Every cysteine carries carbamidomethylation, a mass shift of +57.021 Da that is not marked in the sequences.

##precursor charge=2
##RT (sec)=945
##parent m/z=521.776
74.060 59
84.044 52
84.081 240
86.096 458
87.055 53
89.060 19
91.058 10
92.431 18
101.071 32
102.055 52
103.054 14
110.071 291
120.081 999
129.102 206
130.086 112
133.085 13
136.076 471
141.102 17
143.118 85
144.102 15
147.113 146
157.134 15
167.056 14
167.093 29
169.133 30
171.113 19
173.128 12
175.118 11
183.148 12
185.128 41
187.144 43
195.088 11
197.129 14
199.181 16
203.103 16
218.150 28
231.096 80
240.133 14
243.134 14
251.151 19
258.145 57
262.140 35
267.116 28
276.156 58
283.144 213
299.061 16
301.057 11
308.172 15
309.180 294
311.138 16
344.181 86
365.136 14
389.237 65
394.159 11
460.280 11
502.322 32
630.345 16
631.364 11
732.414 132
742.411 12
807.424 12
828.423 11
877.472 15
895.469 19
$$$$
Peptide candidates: {"FYTEIIEK": "50%", "FYTEILEK": "50%"}
Mass alone cannot separate the I and L versions.
Observed mass: 1041.537 Da
Marked peaks, taking the likeliest candidate:
| m/z | ion |
|---|---|
| 147.113 | y(1) |
| 276.156 | y(2) |
| 389.237 | y(3) |
| 502.322 | y(4) |
| 631.364 | y(5) |
| 732.414 | y(6) |
| 895.469 | y(7) |
| 311.138 | b(2) |
| 129.102 | y(1)-18 |
| 130.086 | y(1)-17 |
| 258.145 | y(2)-18 |
| 877.472 | y(7)-18 |
| 283.144 | a(2) |
| 203.103 | internal TE-28 |
| 231.096 | internal TE |
| 243.134 | internal EI |
| 344.181 | internal TEI |
| 394.159 | internal YTE |
| 74.060 | imm T |
| 84.044 | imm E-18 |
| 84.081 | imm K-17 |
| 86.096 | imm L/I |
| 102.055 | imm E |
| 120.081 | imm F |
| 136.076 | imm Y |

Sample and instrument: Sample conditions: organism: Helicobacter pylori. Proteins were subjected to digestion with trypsin.